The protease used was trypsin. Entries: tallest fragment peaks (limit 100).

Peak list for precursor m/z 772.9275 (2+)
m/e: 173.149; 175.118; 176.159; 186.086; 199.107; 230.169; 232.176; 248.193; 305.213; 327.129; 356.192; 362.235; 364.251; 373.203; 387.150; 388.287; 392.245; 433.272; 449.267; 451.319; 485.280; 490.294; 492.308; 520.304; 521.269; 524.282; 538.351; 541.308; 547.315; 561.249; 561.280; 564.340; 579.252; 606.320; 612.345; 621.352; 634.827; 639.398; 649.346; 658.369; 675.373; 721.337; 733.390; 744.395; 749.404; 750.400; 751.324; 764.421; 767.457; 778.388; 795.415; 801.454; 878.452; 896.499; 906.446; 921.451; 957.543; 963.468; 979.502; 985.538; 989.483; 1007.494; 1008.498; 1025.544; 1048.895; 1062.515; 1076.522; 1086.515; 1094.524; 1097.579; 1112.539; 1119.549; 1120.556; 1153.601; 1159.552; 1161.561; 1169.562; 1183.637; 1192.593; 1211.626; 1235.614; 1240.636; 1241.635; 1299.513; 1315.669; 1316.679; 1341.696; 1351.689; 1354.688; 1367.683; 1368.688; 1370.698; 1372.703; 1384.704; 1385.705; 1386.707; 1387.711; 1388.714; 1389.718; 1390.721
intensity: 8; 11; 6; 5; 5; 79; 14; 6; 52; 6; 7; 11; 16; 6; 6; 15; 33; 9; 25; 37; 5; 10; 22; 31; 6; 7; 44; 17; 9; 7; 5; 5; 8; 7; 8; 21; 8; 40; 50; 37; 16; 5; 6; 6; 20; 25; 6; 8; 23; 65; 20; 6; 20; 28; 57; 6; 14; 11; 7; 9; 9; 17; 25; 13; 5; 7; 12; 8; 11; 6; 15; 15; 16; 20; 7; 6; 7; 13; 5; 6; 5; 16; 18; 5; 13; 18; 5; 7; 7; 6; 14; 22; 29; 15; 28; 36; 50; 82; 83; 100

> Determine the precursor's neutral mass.
Taking the proton mass 1.00728 off the m/z and then multiplying by 2 gives 1543.840 Da.

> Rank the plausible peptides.
  (tmtpro)-SGAEEQTSK(tmtpro)	90%

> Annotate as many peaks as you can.
ion	m/z
cleaved tag	305.213
a1	364.251
int. EEQ	387.150
b1	392.245
b2	449.267
y1	451.319
a3	492.308
b3	520.304
y2	538.351
a4	621.352
y3	639.398
b4	649.346
y4	767.457
b5	778.388
a6	878.452
y5	896.499
b6	906.446
a7	979.502
b7-H2O	989.483
b7	1007.494
y6	1025.544
b8-H2O	1076.522
b8	1094.524
y8	1153.601
Probably mixed in: (tmtpro)-GAGGQSM(ox)SEAPTGDHAPAPTR (3+, m/z 772.37): y1 175.118, b2 433.272, b3 490.294, y5 541.308, b4 547.315, y6 612.345, b5 675.373, y7 749.404, y9 921.451, y11 1119.549